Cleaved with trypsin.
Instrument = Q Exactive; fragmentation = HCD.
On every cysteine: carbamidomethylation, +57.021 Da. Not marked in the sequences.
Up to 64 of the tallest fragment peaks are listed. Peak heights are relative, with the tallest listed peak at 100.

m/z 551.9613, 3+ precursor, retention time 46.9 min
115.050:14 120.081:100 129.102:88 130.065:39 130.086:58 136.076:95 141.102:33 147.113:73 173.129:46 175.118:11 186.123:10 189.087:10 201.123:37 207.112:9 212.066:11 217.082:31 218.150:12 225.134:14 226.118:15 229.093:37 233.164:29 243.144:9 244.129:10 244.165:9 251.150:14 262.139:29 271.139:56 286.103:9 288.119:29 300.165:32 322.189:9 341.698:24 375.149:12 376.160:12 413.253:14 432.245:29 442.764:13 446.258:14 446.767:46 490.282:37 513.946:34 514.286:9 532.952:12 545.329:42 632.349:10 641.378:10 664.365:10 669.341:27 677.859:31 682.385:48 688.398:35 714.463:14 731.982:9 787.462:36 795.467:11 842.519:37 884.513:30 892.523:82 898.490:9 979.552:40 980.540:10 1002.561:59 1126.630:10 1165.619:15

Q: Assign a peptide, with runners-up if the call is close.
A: GK[GG]NNFSPLHLAVDK (high, 99%)

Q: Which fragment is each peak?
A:
ion	m/z
immonium F	120.081
y1-H2O	129.102
y8	892.523
y1	147.113
y1-NH3	130.086
y6	682.385
y8^2	446.767
y5	545.329
y9	979.552
internal-NN	229.093
y9^2	490.282
b2	300.165
y12^2	677.859
y4	432.245
y2	262.139
y12-NH3^2	669.341
y6^2	341.698
internal-LH	251.150
internal-NNF	376.160
y13^3	532.952
y7	795.467
y2-H2O	244.129
y10	1126.630
internal-HLA	322.189